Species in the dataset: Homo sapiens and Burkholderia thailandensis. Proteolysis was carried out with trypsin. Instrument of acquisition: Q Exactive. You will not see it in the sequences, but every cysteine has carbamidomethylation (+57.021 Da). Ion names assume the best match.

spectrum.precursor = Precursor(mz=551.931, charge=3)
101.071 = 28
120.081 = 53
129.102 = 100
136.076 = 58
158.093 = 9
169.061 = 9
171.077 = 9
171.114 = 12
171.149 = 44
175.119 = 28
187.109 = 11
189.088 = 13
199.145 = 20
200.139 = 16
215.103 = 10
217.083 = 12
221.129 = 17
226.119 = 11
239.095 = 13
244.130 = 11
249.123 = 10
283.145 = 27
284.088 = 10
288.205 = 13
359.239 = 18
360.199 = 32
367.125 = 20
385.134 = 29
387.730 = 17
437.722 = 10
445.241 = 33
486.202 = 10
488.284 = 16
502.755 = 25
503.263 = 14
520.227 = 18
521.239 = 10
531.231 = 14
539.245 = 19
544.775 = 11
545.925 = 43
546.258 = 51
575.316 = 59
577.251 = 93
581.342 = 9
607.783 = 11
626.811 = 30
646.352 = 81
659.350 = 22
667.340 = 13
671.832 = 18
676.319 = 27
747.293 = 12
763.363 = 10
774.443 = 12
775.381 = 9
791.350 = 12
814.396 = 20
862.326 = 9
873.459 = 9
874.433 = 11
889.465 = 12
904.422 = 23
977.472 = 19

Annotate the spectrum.
175.12 [y1 +R]; 288.21 [y2 +I]; 359.24 [y3 +A]; 488.28 [y4 +E]; 575.32 [y5 +S]; 646.35 [y6 +A]; 774.44 [y7 +K]; 387.73 [y7²⁺]; 889.47 [y8 +D]; 445.24 [y8²⁺]; 502.76 [y9²⁺ +D]; 626.81 [y11²⁺ +FT]; 763.36 [y14²⁺ +GDT]; 544.78 [y10-NH3²⁺]; 169.06 [b2-NH3]; 284.09 [b3-NH3]; 385.13 [b4-NH3]; 747.29 [b7-H2O]; 862.33 [b8-H2O]; 531.23 [b10-H2O²⁺]; 101.07 [a1]; 158.09 [a2]; 545.93 [parent-H2O³⁺]; 546.26 [parent-NH3³⁺]; 189.09 [int. DT-CO]; 200.14 [int. KA]; 217.08 [int. DT]; 221.13 [int. TF-CO]; 244.13 [int. DK]; 249.12 [int. TF]; 120.08 [immonium F]

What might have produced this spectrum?
* QGDTFTDDKASEAIR: confident

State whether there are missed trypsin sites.
1 missed: after K9.

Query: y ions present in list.
y1, y2, y3, y4, y5, y6, y7, y8, y9, y11 and y14.